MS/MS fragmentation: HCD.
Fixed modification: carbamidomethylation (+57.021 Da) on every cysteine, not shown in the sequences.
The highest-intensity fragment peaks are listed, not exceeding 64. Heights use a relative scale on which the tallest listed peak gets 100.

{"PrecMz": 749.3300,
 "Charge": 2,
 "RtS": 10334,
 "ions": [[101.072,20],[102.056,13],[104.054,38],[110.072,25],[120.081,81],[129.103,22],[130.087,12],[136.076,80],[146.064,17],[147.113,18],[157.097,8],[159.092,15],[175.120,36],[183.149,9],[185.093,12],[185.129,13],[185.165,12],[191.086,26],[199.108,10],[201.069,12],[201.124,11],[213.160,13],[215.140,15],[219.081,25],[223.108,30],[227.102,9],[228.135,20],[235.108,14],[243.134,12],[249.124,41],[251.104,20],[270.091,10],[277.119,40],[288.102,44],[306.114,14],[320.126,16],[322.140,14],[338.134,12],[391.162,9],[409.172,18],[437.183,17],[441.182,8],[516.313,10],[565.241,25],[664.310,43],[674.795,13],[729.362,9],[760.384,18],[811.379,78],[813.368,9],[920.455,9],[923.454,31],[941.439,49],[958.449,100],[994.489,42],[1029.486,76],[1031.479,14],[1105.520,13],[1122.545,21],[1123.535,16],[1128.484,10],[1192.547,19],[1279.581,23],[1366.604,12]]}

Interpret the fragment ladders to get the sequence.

The precursor ion (m/z 749.3300, charge 2+) has a neutral mass of 1496.645 Da.

Stepping through the y ions from the C-terminus, beginning from water plus a proton (19.018):
y1 175.120: +156.102 = R
y ion 565.241: +390.121 = a gap, left open
y ion 664.310: +99.069 = V
y ion 811.379: +147.069 = F
y ion 958.449: +147.070 = F
y ion 1029.486: +71.037 = A
y ion 1192.547: +163.061 = Y
y ion 1279.581: +87.034 = S
y ion 1366.604: +87.023 = S
From the end of the y ladder to the whole peptide (MH+): 131.05 = M

The b series goes from the N-terminus, and its starting value is a proton (1.007):
b2 219.081: +218.074 = possibly A + M(+15.99), or M + S
b3 306.114: +87.033 = S

That gives MSSYAFFV[390.121]R; these steps do not settle the rest.

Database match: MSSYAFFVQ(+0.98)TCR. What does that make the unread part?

390.121 = Q(+0.98)TC(+57.02) (calculated 390.121)
The whole peptide comes to 1496.643 Da, against 1496.645 measured.

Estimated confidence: 0.99
Assignments: 104.054 = imm(M); 120.081 = imm(F); 136.076 = imm(Y); 175.120 = y1; 191.086 = a2; 201.069 = b2-H2O; 219.081 = b2; 223.108 = internal SY-CO; 235.108 = internal YA; 251.104 = internal SY; 288.102 = b3-H2O; 306.114 = b3; 320.126 = internal SSY-H2O; 322.140 = internal SYA; 338.134 = internal SSY; 409.172 = internal SSYA; 565.241 = y4; 664.310 = y5; 811.379 = y6; 958.449 = y7; 1029.486 = y8; 1192.547 = y9; 1279.581 = y10; 1366.604 = y11